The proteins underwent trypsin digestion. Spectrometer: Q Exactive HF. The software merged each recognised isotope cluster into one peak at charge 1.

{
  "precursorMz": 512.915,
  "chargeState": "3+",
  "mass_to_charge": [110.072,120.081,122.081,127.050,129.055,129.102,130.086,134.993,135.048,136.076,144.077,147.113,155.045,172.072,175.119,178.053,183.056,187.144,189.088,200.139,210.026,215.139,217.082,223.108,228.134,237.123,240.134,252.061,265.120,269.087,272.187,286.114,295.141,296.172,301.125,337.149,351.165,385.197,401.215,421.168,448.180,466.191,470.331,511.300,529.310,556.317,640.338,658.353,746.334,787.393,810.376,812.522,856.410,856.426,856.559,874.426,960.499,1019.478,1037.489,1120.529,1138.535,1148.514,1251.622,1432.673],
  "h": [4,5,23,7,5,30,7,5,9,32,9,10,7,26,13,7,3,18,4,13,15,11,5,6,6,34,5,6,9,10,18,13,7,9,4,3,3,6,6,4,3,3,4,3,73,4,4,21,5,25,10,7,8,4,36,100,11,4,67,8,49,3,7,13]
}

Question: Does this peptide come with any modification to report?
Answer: No reportable modification.

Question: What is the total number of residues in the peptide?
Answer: Residues: 13.

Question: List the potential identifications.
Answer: NGNITYSEEPREK
Certainty: 99%
Also possible: none in contention

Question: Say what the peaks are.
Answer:
129.102: y1-H2O
130.086: y1-NH3
136.076: imm. Y
144.077: a2
147.113: y1
155.045: b2-NH3
172.072: b2
187.144: internal IT-CO
189.088: internal SE-CO
200.139: internal NI-CO
215.139: internal IT
217.082: internal SE
228.134: internal NI
237.123: internal TY-CO
265.120: internal TY
269.087: b3-NH3
286.114: b3
385.197: y6-H2O^2+
511.300: y4-H2O
529.310: y4
640.338: y5-H2O
658.353: y5
787.393: y6
856.410: y7-H2O
874.426: y7
1019.478: y8-H2O
1037.489: y8
1120.529: y9-H2O
1138.535: y9
1251.622: y10

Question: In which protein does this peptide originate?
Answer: Fatty acid synthase subunit alpha (FAS2, P19097, Saccharomyces cerevisiae), residues 506 to 518.

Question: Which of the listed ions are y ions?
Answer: y1, y4, y5, y6, y7, y8, y9 and y10.

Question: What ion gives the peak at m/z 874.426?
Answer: The peak at m/z 874.426 belongs to y7, i.e. the last 7 residues (SEEPREK), charge 1+.